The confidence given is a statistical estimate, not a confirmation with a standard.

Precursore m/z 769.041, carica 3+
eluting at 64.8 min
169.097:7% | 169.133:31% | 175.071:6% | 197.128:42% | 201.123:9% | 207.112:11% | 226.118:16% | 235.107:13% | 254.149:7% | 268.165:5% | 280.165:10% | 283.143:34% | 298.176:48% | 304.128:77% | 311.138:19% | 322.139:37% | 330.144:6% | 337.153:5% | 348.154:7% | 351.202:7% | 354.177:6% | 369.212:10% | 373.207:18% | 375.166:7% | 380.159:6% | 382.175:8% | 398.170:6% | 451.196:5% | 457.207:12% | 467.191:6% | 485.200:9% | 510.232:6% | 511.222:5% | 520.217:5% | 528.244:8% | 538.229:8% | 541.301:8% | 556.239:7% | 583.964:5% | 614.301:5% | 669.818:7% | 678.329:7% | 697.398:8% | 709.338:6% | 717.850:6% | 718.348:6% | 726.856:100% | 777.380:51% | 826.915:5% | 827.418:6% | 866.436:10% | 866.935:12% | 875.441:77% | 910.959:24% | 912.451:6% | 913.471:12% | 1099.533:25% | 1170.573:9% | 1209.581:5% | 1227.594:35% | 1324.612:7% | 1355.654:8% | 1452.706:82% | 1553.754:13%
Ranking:
* SSFYAPVTPQGAGESERPAPEK (99%)
Chemical formula: C101H153N27O35; Explained intensity: 92%; Bond coverage: 15 of 21; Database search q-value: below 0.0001; Protein: (S)-ureidoglycine aminohydrolase cupin domain-containing protein (SPO3326, Q5LN86); Taxon: Ruegeria pomeroyi; Neutral mass: 2304.101 Da; Stretches of unproven order: G13-E14, S15-E16, P18-A19, P20-K22
Peaks accounted for: 169.097 [int. AP], 169.133 [int. PV-CO], 175.071 [b2], 197.128 [int. PV], 201.123 [int. VT], 207.112 [int. SF-CO], 226.118 [int. PQ], 235.107 [int. SF], 268.165 [int. APV], 280.165 [int. PVT-H2O], 283.143 [int. FY-CO], 298.176 [int. PVT], 304.128 [b3-H2O], 311.138 [int. FY], 322.139 [b3], 354.177 [int. PQGA], 369.212 [int. APVT], 373.207 [y3], 380.159 [int. SFY-H2O], 382.175 [int. FYA], 398.170 [int. SFY], 457.207 [a4], 467.191 [b4-H2O], 485.200 [b4], 528.244 [a5], 538.229 [b5-H2O], 541.301 [y5], 556.239 [b5], 614.301 [y12²⁺], 669.818 [y13-NH3²⁺], 678.329 [y13²⁺], 697.398 [y6], 717.850 [y14-H2O²⁺], 718.348 [y14-NH3²⁺], 726.856 [y14²⁺], 777.380 [y15²⁺], 826.915 [y16²⁺], 827.418 [y16²⁺+i], 866.436 [y17-H2O²⁺], 866.935 [y17-NH3²⁺], 875.441 [y17²⁺], 910.959 [y18²⁺], 913.471 [y8], 1099.533 [y10], 1170.573 [y11], 1209.581 [y12-H2O], 1227.594 [y12], 1355.654 [y13], 1452.706 [y14], 1553.754 [y15]

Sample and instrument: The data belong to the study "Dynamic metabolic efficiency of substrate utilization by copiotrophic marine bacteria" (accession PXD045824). The study's record names Alteromonas macleodii and Ruegeria pomeroyi DSS-3. Sample conditions: strain: DSS-3; material: cells; medium: glucose + acetate. The enzyme used for digestion was trypsin. The instrument was Orbitrap Fusion.